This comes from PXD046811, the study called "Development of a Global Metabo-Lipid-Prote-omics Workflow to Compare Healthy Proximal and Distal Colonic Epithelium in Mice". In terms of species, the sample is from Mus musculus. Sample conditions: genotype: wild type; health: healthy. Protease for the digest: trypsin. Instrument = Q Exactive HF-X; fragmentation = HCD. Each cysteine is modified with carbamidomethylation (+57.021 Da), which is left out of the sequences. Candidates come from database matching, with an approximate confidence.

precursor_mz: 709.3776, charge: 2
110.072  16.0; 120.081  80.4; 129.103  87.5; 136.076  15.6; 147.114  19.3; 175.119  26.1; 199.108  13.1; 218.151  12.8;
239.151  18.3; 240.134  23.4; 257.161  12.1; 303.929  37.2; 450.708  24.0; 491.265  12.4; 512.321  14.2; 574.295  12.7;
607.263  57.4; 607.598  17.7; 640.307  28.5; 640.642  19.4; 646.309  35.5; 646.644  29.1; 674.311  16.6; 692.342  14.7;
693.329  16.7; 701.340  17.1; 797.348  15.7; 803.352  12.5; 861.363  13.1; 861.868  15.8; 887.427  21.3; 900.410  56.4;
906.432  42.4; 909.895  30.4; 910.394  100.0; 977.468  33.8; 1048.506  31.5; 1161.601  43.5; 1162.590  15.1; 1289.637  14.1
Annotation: y1 +K (147.114), y2 +A (218.151), y4 +CL (491.265), y6 +SD (693.329), y9 +GGV (906.432), y10 +A (977.468), y11 +A (1048.506), y12 +L (1161.601), y13 +Q (1289.637), b2 +KQ (257.161), b5 +LAA (512.321), y1-H2O (129.103), b2-H2O (239.151), b2-NH3 (240.134)
Best candidate: KQLAAGGVSDCLAK (very strong)
Modified residues: only the fixed ones
Elemental formula: C59H104N18O20S
Error: +0.8 ppm
Backbone bonds with an ion: 9 of 13
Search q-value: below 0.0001
From protein: Plasminogen (Plg, P20918)
Position in protein: 39-52
Observed mass: 1416.741 Da
Order taken from the database: G6-V8, S9-D10, C11-L12